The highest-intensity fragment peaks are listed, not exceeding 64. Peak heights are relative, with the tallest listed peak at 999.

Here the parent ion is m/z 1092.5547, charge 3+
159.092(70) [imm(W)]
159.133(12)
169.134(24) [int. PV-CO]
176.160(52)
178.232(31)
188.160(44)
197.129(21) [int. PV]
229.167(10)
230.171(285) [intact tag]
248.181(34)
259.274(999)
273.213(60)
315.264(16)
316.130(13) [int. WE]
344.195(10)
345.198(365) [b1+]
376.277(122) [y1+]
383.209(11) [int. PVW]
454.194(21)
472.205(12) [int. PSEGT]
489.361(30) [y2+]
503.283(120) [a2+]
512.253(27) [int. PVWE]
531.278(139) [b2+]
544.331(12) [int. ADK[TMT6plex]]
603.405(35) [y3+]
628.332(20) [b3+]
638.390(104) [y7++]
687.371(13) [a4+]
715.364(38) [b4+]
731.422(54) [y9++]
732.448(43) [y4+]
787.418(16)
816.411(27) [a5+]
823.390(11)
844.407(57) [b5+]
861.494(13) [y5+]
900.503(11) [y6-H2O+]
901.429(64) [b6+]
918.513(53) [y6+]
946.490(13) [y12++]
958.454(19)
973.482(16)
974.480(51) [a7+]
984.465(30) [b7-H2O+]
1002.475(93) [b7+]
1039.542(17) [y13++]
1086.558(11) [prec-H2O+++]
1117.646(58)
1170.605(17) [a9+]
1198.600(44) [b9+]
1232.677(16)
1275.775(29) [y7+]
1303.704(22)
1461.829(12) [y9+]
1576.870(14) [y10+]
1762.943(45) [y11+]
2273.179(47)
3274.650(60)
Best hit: [TMT6plex]-DWPSEGTPVWEWDADK[TMT6plex]GEENIK[TMT6plex] - firm, 99%
Calculated monoisotopic mass: 3274.6391 Da
Mass error: +1.0 ppm
Bonds covered: 19 of 21
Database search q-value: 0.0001
Source protein: Lactate utilization protein C (lutC, O32259)
Protein positions: 110-131
Taxon: Bacillus subtilis
Residues whose order the peaks leave open: P8-V9, A14-D15

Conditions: The sample derives from Bacillus subtilis PY79. Proteins were cut into peptides with trypsin. Instrument = Orbitrap Fusion.